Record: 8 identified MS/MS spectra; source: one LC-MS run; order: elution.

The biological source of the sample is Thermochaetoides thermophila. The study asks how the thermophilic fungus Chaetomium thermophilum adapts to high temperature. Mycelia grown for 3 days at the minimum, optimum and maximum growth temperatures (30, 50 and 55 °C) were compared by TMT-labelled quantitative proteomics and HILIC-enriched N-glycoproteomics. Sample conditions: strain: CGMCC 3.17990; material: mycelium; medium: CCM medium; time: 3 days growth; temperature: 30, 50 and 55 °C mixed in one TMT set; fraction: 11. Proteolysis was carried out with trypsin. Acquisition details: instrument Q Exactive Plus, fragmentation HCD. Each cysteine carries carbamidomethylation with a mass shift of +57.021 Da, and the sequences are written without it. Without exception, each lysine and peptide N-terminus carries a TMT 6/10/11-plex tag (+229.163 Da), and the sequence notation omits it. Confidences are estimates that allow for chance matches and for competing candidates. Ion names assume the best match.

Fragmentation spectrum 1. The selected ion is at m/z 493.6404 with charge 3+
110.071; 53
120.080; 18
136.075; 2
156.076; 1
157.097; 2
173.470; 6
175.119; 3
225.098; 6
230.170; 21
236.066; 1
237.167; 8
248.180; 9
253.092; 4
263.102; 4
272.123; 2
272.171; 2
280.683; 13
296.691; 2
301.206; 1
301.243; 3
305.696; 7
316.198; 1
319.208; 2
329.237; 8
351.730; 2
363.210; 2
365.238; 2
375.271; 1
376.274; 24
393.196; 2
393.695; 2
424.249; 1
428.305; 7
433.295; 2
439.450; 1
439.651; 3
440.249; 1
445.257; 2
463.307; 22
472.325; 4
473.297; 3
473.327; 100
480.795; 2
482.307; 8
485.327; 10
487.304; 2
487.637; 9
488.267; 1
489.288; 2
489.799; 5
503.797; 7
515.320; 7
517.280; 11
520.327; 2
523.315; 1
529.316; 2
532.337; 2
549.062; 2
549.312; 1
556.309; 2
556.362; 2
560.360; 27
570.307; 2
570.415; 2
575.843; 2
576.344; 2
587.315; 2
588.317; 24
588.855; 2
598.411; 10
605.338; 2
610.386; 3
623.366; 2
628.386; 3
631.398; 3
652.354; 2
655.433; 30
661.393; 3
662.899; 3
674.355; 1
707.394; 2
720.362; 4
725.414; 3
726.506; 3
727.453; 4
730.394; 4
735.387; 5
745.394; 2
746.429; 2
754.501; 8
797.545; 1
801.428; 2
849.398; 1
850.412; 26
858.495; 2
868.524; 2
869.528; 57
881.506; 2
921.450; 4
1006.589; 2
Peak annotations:
y2 473.327
b7 869.528
imm(H) 110.071
b5 655.433
y1 376.274
whole tag 230.170
b3 485.327
b4 598.411
precursor-H2O+++ 487.637
b1 329.237
y2++ 237.167
b6 754.501
b8++ 503.797
y3++ 305.696
b2 428.305
internal DH-CO 225.098
internal DH 253.092
y4 725.414
y3 610.386
a6 726.506
a1 301.243
a4 570.415
y4++ 363.210
b8 1006.589
internal VG 157.097
y9++ iso1 576.344
y7-NH3++ 489.288
y6 881.506
internal GVD 272.123
y9++ 575.843
Candidate sequences: {"VVGLGVDHPK": "99%"}
Formula: C62[13C]8H117N15[15N]2O17; Bond coverage: 9 of 9; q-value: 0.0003

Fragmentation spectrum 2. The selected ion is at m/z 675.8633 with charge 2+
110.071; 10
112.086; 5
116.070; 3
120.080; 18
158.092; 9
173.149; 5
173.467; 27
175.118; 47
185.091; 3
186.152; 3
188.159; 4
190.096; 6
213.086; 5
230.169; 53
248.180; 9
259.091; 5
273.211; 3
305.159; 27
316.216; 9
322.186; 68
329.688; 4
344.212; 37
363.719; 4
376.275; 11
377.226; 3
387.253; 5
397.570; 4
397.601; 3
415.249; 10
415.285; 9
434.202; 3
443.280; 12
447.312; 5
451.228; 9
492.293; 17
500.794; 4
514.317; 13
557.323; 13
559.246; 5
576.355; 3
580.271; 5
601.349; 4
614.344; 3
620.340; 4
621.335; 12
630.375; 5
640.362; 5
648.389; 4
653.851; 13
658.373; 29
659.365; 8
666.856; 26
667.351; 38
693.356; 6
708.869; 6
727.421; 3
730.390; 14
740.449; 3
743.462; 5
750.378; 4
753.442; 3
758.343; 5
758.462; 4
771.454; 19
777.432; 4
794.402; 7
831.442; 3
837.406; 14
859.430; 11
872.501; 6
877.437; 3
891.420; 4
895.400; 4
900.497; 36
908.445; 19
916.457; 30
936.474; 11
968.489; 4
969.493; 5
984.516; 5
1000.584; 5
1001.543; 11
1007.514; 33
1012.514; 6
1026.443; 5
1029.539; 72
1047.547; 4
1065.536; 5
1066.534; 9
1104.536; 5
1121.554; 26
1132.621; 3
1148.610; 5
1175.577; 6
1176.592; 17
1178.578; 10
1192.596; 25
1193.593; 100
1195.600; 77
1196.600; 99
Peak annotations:
b8 1029.539
y2 322.186
whole tag 230.169
y1 175.118
precursor-NH3++ 667.351
b1 344.212
y9 1007.514
b7 916.457
y2-NH3 305.159
precursor-H2O++ 666.856
imm(F) 120.080
y4 492.293
y7 837.406
b5 730.390
b3 514.317
y5 621.335
y8 936.474
b6 859.430
a8 1001.543
b2 415.249
y1-NH3 158.092
a1 316.216
b8-NH3 1012.514
imm(R-NH3) 112.086
a2 387.253
y6 750.378
b4 601.349
a6 831.442
Candidate sequences: {"NAVSEEGIFR": "99%"}
Formula: C56[13C]4H96N15[15N]O19; Bond coverage: 9 of 9; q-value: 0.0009
Apparently also in the isolation window: NVNTIEEFR (2+), giving b2 443.280, y3 451.228, b3 557.323, y4 580.271, b4 658.373, y5 693.356, b5 771.454, y6 794.402, b6 900.497, y7 908.445

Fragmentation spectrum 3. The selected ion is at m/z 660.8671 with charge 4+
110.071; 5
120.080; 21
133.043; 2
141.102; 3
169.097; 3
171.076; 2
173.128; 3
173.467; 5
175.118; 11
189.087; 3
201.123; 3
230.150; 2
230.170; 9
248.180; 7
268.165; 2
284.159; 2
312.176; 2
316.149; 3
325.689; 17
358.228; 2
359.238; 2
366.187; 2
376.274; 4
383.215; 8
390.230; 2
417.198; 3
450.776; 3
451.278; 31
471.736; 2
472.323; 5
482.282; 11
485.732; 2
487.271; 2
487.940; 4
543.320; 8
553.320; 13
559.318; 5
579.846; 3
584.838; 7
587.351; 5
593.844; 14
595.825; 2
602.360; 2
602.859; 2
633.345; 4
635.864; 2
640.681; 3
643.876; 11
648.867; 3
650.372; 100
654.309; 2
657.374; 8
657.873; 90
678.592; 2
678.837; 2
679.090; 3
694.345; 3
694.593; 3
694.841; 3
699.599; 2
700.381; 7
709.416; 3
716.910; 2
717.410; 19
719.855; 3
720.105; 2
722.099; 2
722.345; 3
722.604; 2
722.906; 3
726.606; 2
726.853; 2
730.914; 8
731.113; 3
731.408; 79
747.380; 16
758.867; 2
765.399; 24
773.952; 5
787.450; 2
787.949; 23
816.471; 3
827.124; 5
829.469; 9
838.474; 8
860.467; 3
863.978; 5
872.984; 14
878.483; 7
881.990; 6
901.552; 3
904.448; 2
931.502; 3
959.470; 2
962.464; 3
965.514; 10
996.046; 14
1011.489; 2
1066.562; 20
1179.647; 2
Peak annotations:
y6 650.372
b8++ 657.873
b9++ 731.408
b4++ 451.278
y7 765.399
b10++ 787.949
imm(F) 120.080
y10 1066.562
y6++ 325.689
b14++ 996.046
b7++ 593.844
b12-H2O++ 872.984
y5 553.320
y4 482.282
y1 175.118
y9 965.514
b11-H2O++ 829.469
whole tag 230.170
b11++ 838.474
y3 383.215
b6++ 543.320
b7-H2O++ 584.838
y8 878.483
b12++ 881.990
imm(H) 110.071
y6-NH3 633.345
b8-H2O++ 648.867
y8-H2O 860.467
internal PA 169.097
internal TSLD 417.198
internal SL-CO 173.128
internal SLD 316.149
b4 901.552
internal SL 201.123
internal ST 189.087
internal PA-CO 141.102
y2 312.176
b2 487.271
internal ST-H2O 171.076
y3-NH3 366.187
y11 1179.647
internal PAV 268.165
b1 358.228
Candidate sequences: {"QEGKPSTQFITSLDPAVAHR": "99%"}
Formula: C111[13C]8H192N30[15N]2O35; Bond coverage: 17 of 19; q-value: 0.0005

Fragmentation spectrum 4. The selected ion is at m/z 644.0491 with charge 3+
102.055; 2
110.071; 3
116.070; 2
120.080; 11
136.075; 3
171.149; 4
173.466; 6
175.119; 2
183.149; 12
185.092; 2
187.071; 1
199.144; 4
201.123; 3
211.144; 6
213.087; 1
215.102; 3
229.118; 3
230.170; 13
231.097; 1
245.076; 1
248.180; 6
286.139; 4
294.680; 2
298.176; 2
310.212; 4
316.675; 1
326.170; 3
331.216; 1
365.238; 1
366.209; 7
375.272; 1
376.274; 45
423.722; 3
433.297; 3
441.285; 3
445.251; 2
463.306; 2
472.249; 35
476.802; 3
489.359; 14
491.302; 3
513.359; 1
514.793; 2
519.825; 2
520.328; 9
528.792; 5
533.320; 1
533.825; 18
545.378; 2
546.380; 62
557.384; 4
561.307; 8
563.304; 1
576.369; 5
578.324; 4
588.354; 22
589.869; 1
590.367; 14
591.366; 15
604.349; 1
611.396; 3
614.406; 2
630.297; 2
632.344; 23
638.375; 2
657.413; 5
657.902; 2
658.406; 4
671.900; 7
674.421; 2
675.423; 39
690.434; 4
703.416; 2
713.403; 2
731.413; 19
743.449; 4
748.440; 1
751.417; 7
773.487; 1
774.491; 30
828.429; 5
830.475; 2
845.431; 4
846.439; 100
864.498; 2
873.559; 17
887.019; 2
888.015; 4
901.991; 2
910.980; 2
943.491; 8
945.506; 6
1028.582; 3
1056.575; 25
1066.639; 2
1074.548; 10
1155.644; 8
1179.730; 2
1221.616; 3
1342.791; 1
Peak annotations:
y1 376.274
y3 588.354
b5++ 533.825
b6++ 590.367
whole tag 230.170
imm(F) 120.080
b7++ 671.900
y4 751.417
imm(Y) 136.075
y2 491.302
b4++ 476.802
b3++ 441.285
b5 1066.639
precursor-NH3+++ 638.375
y3++ 294.680
b6 1179.730
y5 864.498
b7 1342.791
Candidate sequences: {"KFFANLYPDK": "99%"}
Formula: C85[13C]12H147N16[15N]3O21; Bond coverage: 7 of 9; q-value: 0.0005

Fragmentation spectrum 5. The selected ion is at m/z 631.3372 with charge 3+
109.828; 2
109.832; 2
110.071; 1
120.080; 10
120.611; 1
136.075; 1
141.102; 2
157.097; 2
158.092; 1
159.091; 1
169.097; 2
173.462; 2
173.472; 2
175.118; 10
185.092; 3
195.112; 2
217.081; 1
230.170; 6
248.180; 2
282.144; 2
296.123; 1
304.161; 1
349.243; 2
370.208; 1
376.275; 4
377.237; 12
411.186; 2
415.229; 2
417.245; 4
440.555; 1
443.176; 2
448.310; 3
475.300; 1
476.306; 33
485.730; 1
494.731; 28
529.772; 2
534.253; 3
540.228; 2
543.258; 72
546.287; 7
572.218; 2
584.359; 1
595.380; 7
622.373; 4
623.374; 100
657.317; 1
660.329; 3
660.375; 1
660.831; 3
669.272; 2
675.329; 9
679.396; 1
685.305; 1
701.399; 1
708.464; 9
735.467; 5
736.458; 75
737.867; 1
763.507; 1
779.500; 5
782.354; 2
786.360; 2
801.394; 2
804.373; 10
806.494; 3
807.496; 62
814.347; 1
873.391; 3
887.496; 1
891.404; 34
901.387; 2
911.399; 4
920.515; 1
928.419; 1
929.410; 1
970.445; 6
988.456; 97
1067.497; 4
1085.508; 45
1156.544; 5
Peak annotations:
b3 623.374
y8 988.456
b4 736.458
y9++ 543.258
b5 807.496
y9 1085.508
y7 891.404
b2 476.306
y8++ 494.731
b1 377.237
y6 804.373
imm(F) 120.080
y1 175.118
y5 675.329
a4 708.464
a3 595.380
y4 546.287
whole tag 230.170
y8-H2O 970.445
y10 1156.544
a5 779.500
y3 417.245
y9-H2O 1067.497
y7-H2O 873.391
y9-H2O++ 534.253
a2 448.310
internal PS 185.092
internal PPSEEE 669.272
a1 349.243
internal AP-CO 141.102
internal AP 169.097
internal PPSEE 540.228
internal PS-CO 157.097
y6-H2O 786.360
internal PSEEE 572.218
internal PSEE 443.176
internal PP 195.112
internal PPSE 411.186
internal PPS 282.144
y8-H2O++ 485.730
y5-H2O 657.317
internal PSEEEL 685.305
y2 304.161
y1-NH3 158.092
internal SE 217.081
Candidate sequences: {"FVFIAPPSEEELER": "99%"}
Formula: C85[13C]4H135N18[15N]O26; Bond coverage: 13 of 13; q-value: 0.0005

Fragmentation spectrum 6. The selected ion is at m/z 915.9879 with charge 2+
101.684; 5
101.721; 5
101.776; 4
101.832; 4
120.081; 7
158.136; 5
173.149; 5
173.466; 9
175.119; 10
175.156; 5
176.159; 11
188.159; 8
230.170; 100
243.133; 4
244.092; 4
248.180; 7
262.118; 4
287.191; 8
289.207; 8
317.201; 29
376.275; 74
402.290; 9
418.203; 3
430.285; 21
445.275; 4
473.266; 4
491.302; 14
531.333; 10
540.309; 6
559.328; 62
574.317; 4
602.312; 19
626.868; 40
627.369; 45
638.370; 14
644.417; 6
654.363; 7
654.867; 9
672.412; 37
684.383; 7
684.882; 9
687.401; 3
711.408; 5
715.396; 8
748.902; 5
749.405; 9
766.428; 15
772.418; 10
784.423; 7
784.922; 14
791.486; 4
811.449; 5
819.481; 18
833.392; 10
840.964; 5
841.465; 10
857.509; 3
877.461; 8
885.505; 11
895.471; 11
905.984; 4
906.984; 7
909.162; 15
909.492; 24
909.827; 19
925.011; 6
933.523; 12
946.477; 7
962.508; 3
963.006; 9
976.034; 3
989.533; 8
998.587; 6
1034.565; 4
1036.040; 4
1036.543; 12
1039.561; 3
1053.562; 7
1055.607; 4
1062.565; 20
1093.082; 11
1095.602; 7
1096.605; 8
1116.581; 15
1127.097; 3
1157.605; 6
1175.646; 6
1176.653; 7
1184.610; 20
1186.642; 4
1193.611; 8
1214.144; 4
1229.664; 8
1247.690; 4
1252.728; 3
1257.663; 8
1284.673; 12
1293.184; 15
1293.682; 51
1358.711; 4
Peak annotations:
whole tag 230.170
b3 602.312
y11 1116.581
b6 885.505
y1 175.119
b5 772.418
y8 833.392
b4 715.396
y12 1229.664
b1 287.191
y9 946.477
precursor-H2O++ 906.984
b7 998.587
b2 473.266
a3 574.317
y13 1358.711
a2 445.275
b8 1055.607
b9 1186.642
y4 418.203
a4 687.401
a6 857.509
Candidate sequences: {"GWEIGLIGMQVGGER": "90%"}
Formula: C78[13C]4H132N21[15N]O23S; Bond coverage: 11 of 14; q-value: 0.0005
Apparently also in the isolation window: SLELFNEIAEDKEQFDK (3+), giving y1 376.275, b2 430.285, y2 491.302, b3 559.328, y3 638.370, b4 672.412, y4 766.428, b5 819.481, y5 895.471, b6 933.523, b7 1062.565, b8 1175.646, y6 1252.728

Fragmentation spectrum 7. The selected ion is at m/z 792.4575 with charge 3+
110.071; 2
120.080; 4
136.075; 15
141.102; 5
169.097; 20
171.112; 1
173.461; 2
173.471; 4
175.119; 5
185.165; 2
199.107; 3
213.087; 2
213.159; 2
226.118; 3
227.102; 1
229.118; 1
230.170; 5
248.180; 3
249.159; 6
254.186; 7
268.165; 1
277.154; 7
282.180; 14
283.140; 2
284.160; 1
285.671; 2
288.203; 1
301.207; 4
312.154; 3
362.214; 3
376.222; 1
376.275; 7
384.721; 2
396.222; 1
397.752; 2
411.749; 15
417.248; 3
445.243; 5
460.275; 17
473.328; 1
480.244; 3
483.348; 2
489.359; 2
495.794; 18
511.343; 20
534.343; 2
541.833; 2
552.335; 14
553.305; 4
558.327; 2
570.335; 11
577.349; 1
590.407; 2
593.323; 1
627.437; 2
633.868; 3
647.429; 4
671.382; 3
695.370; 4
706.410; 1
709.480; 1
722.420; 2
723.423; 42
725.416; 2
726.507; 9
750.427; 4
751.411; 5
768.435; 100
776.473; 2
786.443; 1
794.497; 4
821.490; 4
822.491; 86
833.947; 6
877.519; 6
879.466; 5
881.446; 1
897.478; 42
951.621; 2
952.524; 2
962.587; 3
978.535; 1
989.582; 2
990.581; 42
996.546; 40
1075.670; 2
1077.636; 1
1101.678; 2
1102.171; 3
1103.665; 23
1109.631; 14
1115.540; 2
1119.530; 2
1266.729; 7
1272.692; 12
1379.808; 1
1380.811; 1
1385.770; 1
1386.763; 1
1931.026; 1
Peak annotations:
y7 768.435
b6 822.491
y8 897.478
b5 723.423
b8 990.581
y9 996.546
b9 1103.665
b3 511.343
internal PA 169.097
imm(Y) 136.075
internal PAI 282.180
y10 1109.631
y11 1272.692
y5 570.335
b10 1266.729
internal IY 277.154
internal IY-CO 249.159
internal PAIY 445.243
whole tag 230.170
y1 175.119
y8-H2O 879.466
internal PA-CO 141.102
y7-NH3 751.411
y5-NH3 553.305
b1 301.207
y7-H2O 750.427
a6 794.497
y6 671.382
internal PDVPA 480.244
internal PDV 312.154
a8 962.587
internal PT 199.107
a9 1075.670
internal PD 213.087
y5++ 285.671
internal PAN 283.140
internal LV-CO 185.165
internal LV 213.159
a3 483.348
internal PAIYL 558.327
y7++ 384.721
y12 iso1 1386.763
internal VE 229.118
b11 iso1 1380.811
internal PANL 396.222
y2 288.203
internal PT-CO 171.112
b11 1379.808
y12 1385.770
internal VPA 268.165
y9-H2O 978.535
internal YLV 376.222
internal EP 227.102
Candidate sequences: {"APIPDVPAIYLVEPTPANLR": "99%"}
Formula: C108[13C]4H180N25[15N]O30; Bond coverage: 14 of 19; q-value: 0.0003

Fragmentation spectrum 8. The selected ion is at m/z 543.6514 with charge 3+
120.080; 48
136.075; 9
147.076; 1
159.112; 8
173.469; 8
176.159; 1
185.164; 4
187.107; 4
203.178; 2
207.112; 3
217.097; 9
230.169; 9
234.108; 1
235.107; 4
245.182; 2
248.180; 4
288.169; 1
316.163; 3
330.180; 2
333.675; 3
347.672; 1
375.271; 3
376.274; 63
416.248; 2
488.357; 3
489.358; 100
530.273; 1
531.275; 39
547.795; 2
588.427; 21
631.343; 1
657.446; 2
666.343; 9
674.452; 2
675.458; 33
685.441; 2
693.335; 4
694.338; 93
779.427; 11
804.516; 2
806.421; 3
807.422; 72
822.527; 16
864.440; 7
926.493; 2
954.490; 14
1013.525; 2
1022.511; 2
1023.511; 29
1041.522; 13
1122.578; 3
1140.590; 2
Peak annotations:
y2 489.358
b3 694.338
b4 807.422
y1 376.274
imm(F) 120.080
b2 531.275
y4 675.458
b6-H2O 1023.511
y3 588.427
y5 822.527
b5 954.490
b6 1041.522
a4 779.427
whole tag 230.169
imm(Y) 136.075
internal FS-H2O 217.097
a3 666.343
internal SV-CO 159.112
internal FS 235.107
internal SV 187.107
internal FS-CO 207.112
b7-H2O 1122.578
b1 416.248
a5 926.493
y5-H2O 804.516
y4-H2O 657.446
y2++ 245.182
a6 1013.525
b7 1140.590
Candidate sequences: {"WDYIFSVIK": "99%"}
Formula: C75[13C]8H123N13[15N]2O18; Bond coverage: 8 of 8; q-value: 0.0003